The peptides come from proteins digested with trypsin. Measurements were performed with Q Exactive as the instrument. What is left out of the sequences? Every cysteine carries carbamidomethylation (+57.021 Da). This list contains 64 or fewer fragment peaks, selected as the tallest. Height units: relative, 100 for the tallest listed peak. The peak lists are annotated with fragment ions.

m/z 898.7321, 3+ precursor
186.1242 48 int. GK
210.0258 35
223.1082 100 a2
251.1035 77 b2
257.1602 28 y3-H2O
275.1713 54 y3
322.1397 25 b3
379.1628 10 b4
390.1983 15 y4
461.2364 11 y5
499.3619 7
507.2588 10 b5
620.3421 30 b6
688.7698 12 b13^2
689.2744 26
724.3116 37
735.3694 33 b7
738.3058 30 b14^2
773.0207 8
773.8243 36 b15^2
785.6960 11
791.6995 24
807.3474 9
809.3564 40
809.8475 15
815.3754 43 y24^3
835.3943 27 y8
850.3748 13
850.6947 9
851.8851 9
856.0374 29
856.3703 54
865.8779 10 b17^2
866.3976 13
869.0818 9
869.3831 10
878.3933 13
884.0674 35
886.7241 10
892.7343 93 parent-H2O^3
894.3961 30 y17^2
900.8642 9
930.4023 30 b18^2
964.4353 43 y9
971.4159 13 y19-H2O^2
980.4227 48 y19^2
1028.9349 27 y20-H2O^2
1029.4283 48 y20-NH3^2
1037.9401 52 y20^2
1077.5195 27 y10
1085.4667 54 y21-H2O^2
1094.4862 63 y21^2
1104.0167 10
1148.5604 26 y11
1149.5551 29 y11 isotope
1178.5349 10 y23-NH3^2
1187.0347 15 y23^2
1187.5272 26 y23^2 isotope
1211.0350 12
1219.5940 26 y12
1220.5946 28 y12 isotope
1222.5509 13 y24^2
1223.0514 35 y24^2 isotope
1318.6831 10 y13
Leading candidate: SYAGKIDGDSESQVAAIETCIADGAK with a calcium ion in place of two protons (+37.947 Da); the site is not settled
Reliability: 0.90
Neutral mass: 2693.174 Da